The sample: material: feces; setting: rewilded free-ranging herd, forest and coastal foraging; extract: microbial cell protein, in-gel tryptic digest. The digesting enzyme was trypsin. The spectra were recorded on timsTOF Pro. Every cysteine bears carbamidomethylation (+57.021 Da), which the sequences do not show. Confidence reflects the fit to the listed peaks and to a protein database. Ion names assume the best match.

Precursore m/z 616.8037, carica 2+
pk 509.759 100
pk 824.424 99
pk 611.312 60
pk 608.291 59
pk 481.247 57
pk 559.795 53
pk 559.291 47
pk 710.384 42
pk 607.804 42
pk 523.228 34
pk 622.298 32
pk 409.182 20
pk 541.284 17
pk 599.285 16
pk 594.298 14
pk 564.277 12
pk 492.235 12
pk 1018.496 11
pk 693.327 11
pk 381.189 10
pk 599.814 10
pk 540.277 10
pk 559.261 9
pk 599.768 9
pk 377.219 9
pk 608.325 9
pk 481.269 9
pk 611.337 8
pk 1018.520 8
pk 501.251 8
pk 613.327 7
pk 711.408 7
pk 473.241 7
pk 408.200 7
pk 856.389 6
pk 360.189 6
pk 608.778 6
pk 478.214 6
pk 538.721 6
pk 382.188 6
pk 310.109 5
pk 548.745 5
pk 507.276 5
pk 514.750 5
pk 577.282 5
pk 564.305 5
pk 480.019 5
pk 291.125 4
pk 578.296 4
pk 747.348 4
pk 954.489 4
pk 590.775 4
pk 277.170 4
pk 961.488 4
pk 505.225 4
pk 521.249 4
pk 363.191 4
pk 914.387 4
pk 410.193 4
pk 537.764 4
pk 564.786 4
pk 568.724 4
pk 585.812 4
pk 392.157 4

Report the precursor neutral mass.
Neutral mass: 1231.593 Da; formula: (m/z − 1.00728) × 2.

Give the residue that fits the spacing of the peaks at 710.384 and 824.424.
With a residue mass of 114.043, asparagine (N) matches the gap of 114.040.

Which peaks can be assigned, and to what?
377.219 y3; 540.277 y4; 611.312 y5; 710.384 y6; 824.424 y7; 961.488 y8; 481.247 y8^2+; 1018.496 y9; 509.759 y9^2+; 559.291 y10^2+; 409.182 b4; 523.228 b5; 622.298 b6; 693.327 b7; 856.389 b8; 360.189 y3-NH3; 594.298 y5-NH3; 501.251 y9-NH3^2+; 505.225 b5-H2O; 381.189 a4; 607.804 prec-H2O^2+; 608.291 prec-NH3^2+; 408.200 internal-VGHN; 559.795 y10^2+ iso1

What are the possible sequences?
DVGHNVAYTTR
Estimated confidence: high

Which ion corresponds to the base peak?
mz=509.759; ion=y9^2+; description=the last 9 residues (GHNVAYTTR), charge 2+

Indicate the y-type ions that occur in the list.
y3, y4, y5, y6, y7, y8, y9 and y10.